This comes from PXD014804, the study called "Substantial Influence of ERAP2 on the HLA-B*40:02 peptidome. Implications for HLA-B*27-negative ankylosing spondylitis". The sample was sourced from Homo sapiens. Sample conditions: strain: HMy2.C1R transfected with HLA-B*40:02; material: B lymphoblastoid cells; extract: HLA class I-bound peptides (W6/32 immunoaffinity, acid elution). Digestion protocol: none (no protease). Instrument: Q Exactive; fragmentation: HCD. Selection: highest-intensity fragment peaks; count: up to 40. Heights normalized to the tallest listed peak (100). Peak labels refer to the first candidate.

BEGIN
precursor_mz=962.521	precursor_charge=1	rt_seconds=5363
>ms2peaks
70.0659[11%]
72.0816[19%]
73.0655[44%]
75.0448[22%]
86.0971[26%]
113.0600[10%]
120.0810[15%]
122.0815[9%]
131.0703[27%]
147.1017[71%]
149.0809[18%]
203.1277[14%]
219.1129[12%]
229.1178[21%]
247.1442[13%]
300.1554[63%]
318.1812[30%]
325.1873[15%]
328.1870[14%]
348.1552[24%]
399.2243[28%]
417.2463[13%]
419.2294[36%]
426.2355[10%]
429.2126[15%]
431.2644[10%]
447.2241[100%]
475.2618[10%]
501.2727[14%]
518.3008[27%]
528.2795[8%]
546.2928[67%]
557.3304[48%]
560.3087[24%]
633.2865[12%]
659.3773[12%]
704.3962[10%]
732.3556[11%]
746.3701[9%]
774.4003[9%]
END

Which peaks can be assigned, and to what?
m/z 229.1178: b2 +VE
m/z 300.1554: b3 +A
m/z 447.2241: b4 +F
m/z 546.2928: b5 +V
m/z 659.3773: b6 +I
m/z 774.4003: b7 +D
m/z 399.2243: y4-H2O
m/z 429.2126: b4-H2O
m/z 528.2795: b5-H2O
m/z 419.2294: a4
m/z 518.3008: a5
m/z 219.1129: int(AF)
m/z 247.1442: int(FV)
m/z 318.1812: int(AFV)
m/z 328.1870: int(VID)
m/z 348.1552: int(EAF)
m/z 431.2644: int(AFVI)
m/z 72.0816: imm V
m/z 86.0971: imm L/I
m/z 120.0810: imm F

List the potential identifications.
1) VEAFVIDAV	high, 99%

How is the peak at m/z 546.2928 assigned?
m/z 546.2928 is b5: the first 5 residues (VEAFV), charge 1+.